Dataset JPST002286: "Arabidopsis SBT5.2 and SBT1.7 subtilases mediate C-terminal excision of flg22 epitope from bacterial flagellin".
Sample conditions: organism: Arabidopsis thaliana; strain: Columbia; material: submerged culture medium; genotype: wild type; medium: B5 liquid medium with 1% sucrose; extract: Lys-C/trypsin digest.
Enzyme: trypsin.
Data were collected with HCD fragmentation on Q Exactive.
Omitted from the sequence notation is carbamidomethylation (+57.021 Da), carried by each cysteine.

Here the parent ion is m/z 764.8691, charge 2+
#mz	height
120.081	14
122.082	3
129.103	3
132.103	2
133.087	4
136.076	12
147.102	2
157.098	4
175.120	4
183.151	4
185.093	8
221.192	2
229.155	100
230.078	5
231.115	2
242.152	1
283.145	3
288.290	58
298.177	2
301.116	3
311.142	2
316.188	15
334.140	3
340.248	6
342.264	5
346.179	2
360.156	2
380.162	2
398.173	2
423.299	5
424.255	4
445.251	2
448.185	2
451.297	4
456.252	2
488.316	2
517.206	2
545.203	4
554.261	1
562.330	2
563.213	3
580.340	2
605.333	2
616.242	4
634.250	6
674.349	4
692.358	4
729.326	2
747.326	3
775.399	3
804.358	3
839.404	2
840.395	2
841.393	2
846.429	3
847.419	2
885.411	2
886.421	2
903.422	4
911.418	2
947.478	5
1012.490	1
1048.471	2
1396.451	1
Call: DGGAFDAIGVYFSPI
Conf.: 99%
Alternatives: none in contention
Modified residues: none
Molecular formula: C72H101N15O22
Calculated monoisotopic mass: 1527.7246 Da
Precursor mass error: -0.6 ppm
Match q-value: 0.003
Termini: one end was not made by the enzyme
Peak labels: 132.103 is y1; 229.155 is y2; 316.188 is y3; 230.078 is b3; 301.116 is b4; 448.185 is b5; 563.213 is b6; 634.250 is b7; 747.326 is b8; 804.358 is b9; 903.422 is b10; 298.177 is y3-H2O; 445.251 is y4-H2O; 545.203 is b6-H2O; 616.242 is b7-H2O; 729.326 is b8-H2O; 885.411 is b10-H2O; 1048.471 is b11-H2O; 129.103 is internal GV-CO; 157.098 is internal GV; 185.093 is internal SP; 242.152 is internal AIG; 283.145 is internal YF-CO; 311.142 is internal YF; 334.140 is internal AFD; 380.162 is internal YFS-H2O; 398.173 is internal YFS; 120.081 is immonium F; 136.076 is immonium Y; 886.421 is b10-H2O 13C